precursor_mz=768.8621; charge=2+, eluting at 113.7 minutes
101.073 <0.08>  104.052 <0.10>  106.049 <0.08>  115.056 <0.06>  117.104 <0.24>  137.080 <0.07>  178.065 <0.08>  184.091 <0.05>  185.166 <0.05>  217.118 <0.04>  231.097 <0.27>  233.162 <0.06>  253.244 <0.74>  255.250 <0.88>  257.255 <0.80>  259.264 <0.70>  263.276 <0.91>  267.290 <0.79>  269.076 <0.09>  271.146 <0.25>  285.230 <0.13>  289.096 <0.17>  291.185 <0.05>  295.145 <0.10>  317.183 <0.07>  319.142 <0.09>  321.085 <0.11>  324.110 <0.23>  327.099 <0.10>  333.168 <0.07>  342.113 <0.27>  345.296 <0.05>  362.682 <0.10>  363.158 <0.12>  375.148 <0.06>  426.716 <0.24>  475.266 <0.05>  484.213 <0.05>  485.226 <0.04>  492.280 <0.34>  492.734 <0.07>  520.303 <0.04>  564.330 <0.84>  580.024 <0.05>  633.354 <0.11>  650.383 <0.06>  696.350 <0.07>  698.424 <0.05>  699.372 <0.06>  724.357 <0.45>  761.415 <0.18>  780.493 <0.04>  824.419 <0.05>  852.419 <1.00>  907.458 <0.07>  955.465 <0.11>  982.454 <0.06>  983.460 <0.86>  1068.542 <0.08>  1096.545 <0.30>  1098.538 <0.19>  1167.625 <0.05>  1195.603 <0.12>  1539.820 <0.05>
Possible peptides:
* (tmtpro)-STAC(cam)QMLVC(cam)Y	0.99
Modifications: a TMTpro tag on the N-terminus, carbamidomethylation on C4 and carbamidomethylation on C9
Monoisotopic mass: 1535.7107 Da
Mass error: -0.7 ppm
Matched intensity: 30%
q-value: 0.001
Observed mass: 1535.710 Da
Peptide ends: one end was not made by the enzyme
Assigned peaks:
- imm(M), 104.052
- y2, 342.113
- b3, 564.330
- b4, 724.357
- a5, 824.419
- b5, 852.419
- a6, 955.465
- b6, 983.460
- a7, 1068.542
- b7, 1096.545
- b8, 1195.603

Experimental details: The specimen is from Cricetulus griseus. Sample conditions: run type: fraction series; strain: CHO-K1 GS; material: cells; extract: tryptic peptides, high pH reversed-phase fraction; fraction: fraction 2. Proteolytic enzyme: trypsin. These spectra were measured on timsTOF Pro.